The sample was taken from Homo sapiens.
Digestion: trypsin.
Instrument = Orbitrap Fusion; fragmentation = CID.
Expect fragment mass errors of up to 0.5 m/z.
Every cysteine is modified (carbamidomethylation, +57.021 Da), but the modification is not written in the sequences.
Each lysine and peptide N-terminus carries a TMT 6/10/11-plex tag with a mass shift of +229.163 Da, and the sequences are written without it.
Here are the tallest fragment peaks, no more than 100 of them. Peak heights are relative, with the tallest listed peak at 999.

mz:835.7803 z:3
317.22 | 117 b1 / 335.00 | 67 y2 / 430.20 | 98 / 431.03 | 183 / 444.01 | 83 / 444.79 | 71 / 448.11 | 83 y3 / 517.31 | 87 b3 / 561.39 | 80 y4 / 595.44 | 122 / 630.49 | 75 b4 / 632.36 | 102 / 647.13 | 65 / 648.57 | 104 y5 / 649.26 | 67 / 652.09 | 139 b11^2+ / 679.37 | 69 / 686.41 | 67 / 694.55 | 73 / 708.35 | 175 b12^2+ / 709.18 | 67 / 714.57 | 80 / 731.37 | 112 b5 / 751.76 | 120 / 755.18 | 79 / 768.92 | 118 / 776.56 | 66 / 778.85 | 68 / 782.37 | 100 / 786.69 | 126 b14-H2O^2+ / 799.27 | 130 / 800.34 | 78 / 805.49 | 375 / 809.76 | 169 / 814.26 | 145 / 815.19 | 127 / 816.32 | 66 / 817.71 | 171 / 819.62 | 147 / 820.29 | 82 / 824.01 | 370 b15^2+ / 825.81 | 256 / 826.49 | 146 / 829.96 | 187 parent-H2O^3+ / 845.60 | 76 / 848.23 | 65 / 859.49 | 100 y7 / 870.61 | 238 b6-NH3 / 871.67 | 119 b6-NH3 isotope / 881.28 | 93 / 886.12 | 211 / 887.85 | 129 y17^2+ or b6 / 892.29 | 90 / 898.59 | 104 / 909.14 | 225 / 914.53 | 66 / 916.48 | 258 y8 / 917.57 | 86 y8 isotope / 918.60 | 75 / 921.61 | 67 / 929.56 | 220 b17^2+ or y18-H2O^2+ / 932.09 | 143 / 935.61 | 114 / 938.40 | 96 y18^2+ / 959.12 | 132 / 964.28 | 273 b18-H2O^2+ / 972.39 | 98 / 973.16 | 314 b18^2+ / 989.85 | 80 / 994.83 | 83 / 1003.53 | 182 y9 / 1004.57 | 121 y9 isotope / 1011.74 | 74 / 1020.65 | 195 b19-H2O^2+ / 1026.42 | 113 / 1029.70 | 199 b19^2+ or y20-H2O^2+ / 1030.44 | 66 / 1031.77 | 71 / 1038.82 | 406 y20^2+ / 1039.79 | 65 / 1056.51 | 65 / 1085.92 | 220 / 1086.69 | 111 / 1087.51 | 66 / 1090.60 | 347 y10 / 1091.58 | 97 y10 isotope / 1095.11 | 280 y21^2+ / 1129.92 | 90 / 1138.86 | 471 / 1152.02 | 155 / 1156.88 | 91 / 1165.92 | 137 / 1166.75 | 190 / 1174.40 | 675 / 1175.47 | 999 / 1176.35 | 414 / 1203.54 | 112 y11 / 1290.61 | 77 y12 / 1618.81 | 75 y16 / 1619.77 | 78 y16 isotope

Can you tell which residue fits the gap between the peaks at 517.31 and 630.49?
They sit 113.18 apart, and that matches leucine or isoleucine (L/I) (residue mass 113.08).

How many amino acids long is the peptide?
A total of 22 residues.

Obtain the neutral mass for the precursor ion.
2504.319 Da = 3 × (m/z − 1.00728).

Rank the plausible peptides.
SISLTRPGSSSLSSGPNSILCR - 99%

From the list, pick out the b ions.
b1, b3, b4, b5, b11, b12, b15 and b18.

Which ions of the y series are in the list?
y2, y3, y4, y5, y7, y8, y9, y10, y11, y12, y16, y18, y20 and y21.

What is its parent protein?
Pleckstrin homology domain-containing family A member 2 (PLEKHA2, Q9HB19), residues 312 to 333.

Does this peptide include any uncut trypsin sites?
There are none.